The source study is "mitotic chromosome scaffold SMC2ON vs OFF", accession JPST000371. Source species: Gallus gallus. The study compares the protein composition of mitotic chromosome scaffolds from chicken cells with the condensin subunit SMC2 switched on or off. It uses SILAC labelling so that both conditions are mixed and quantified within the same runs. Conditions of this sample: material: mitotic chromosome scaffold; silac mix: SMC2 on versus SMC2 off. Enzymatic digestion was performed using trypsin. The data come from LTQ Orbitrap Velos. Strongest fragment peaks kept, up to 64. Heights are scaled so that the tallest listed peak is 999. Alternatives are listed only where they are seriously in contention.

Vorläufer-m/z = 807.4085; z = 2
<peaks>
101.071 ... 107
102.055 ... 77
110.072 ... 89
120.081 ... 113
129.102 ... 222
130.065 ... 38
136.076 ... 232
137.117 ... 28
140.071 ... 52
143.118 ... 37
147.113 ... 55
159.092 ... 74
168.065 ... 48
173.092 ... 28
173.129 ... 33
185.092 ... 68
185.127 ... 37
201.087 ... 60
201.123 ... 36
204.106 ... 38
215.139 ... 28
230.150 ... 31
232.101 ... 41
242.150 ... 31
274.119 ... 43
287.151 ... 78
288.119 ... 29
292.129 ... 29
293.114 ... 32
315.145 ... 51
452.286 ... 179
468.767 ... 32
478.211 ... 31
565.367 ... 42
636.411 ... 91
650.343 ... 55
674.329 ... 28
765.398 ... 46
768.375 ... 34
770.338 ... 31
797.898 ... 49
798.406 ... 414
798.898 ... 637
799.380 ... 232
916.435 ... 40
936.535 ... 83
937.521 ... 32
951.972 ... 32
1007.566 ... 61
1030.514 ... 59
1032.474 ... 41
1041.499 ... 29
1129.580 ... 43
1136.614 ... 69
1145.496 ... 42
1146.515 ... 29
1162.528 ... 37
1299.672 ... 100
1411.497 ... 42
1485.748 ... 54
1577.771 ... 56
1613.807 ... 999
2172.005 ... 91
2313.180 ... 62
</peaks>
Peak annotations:
- y1, 185.13
- y2, 242.15
- y4, 452.29
- y5, 565.37
- y6, 636.41
- y8, 936.54
- y8 2+, 468.77
- y9, 1007.57
- y10, 1136.61
- y11, 1299.67
- y11 2+, 650.34
- y12, 1485.75
- b2, 315.15
- b3, 478.21
- b9, 1162.53
- b9-NH3, 1145.50
- a1, 101.07
- a2, 287.15
- p-H2O 2+, 798.41
- p-NH3 2+, 798.90
- p, 1613.81
- EA-CO internal, 173.09
- EA internal, 201.09
- YE internal, 293.11
- imm E, 102.06
- imm H, 110.07
- imm Y, 136.08
- imm W, 159.09
Assignment: QWYEAHYALPLGR[+10.0083]
Estimated confidence: 0.99
PTMs: a heavy SILAC label on R13
Chemical formula: C70[13C]6H106N16[15N]4O19
Error: -0.1 ppm
Intensity explained: 66%
Cleavages seen: 10 of 12
Observed mass: 1612.802 Da
Order not shown by the fragments: H6-Y7, P10-L11